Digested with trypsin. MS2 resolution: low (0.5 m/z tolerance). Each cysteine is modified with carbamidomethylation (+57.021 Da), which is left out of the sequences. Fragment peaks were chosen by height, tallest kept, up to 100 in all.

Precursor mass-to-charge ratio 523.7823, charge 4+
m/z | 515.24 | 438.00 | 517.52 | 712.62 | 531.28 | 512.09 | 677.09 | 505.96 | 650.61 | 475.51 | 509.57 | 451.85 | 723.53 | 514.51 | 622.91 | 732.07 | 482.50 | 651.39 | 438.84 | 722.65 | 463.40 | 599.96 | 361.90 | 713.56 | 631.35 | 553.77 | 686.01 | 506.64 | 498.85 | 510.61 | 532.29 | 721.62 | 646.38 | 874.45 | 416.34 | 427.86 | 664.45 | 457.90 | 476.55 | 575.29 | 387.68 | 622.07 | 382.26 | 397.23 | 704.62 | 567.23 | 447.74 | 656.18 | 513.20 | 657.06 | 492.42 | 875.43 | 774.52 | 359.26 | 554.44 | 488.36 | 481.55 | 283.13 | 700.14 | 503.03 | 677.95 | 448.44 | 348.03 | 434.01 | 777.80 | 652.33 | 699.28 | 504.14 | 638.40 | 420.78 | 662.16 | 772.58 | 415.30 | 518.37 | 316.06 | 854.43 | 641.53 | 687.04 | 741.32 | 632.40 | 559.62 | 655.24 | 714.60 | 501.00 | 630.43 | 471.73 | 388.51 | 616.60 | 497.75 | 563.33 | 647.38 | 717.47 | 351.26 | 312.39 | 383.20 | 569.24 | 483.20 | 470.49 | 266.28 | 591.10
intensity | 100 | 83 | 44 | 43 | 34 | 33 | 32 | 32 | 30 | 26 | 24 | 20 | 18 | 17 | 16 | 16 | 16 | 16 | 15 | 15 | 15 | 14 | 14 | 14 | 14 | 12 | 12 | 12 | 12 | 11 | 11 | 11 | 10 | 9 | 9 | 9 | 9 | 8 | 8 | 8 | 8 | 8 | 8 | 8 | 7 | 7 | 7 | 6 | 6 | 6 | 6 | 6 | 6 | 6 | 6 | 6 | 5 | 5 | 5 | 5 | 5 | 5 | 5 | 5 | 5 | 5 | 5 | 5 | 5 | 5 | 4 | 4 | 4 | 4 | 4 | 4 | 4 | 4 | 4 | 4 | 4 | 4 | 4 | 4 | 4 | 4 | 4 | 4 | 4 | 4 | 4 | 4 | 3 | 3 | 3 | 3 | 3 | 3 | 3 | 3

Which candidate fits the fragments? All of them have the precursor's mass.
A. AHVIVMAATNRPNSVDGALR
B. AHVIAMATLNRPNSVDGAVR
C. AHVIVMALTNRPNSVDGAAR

(A)

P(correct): 99%
Peak assignments: 361.90 = b7 2+, 416.34 = y4, 457.90 = y13 3+, 531.28 = y5, 532.29 = y5 isotope, 599.96 = y11 2+, 630.43 = y6, 631.35 = b12 2+, 650.61 = y12 2+, 686.01 = y13 2+, 717.47 = y7, 721.62 = y14 2+, 732.07 = b14 2+